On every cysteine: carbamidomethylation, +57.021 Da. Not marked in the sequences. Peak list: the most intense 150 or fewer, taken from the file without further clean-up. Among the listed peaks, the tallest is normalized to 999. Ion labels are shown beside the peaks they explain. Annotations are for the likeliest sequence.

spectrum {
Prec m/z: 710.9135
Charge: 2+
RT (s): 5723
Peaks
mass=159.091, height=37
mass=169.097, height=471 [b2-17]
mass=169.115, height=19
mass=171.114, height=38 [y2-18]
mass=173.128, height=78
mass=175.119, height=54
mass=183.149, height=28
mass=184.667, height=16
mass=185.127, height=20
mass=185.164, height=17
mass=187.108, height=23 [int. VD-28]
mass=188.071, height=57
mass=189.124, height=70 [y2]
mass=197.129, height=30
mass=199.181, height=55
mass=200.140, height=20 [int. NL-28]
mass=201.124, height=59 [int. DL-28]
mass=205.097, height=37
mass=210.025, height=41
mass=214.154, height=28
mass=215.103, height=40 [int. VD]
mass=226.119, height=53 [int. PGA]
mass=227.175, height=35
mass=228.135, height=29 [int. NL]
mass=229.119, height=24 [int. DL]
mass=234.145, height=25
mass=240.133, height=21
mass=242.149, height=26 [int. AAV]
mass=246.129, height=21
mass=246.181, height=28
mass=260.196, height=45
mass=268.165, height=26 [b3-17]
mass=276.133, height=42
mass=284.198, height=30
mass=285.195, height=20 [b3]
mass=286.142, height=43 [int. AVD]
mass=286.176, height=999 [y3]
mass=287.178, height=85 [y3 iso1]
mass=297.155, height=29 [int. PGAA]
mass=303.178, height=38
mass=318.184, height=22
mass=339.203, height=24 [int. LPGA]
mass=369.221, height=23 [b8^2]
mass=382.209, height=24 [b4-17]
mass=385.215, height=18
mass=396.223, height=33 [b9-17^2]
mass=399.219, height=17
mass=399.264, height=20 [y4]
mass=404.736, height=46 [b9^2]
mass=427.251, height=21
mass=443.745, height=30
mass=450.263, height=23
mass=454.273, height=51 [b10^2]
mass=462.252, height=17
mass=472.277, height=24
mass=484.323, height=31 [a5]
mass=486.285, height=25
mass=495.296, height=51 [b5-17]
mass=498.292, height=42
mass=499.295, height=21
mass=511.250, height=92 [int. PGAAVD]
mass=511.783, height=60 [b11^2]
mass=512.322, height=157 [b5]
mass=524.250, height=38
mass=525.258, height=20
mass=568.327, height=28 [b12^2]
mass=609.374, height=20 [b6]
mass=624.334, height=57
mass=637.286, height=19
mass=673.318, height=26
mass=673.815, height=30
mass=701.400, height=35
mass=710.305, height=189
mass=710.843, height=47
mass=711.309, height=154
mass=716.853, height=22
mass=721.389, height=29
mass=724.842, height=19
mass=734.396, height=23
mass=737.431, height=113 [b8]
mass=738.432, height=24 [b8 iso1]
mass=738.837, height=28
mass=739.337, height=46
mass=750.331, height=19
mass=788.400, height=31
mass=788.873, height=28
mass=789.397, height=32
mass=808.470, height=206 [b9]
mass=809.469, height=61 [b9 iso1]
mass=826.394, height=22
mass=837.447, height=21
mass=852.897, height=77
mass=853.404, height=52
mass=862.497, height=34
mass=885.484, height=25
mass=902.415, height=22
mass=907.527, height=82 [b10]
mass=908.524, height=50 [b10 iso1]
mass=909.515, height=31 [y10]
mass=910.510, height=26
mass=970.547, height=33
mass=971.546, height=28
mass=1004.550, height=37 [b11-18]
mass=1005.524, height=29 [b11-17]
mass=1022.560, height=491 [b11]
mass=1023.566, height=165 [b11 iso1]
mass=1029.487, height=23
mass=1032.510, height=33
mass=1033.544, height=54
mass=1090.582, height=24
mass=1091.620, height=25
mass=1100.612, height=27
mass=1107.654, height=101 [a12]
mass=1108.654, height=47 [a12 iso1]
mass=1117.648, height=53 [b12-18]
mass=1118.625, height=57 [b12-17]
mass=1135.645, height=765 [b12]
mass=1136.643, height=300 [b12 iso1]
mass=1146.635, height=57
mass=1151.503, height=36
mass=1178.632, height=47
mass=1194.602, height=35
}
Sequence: KGVNLPGAAVDLPAV 99%
PTMs: none
Molecular formula: C64H109N17O19
Monoisotopic mass: 1419.8086 Da
Precursor mass error: +2.7 ppm
Backbone bonds with an ion: 9 of 14
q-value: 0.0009
Termini: one end was not made by the enzyme
Order not shown by the fragments: K1-V3, N4-L5, G7-A8, A14-V15

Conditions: Origin (species): Cricetulus griseus. Conditions of this sample: strain: CHO-K1 (monoclonal antibody producing); material: cells; medium: SFM-II; treatment: 37 °C (no shift). Digestion was done with trypsin. Fragmentation: HCD; instrument: Orbitrap Eclipse.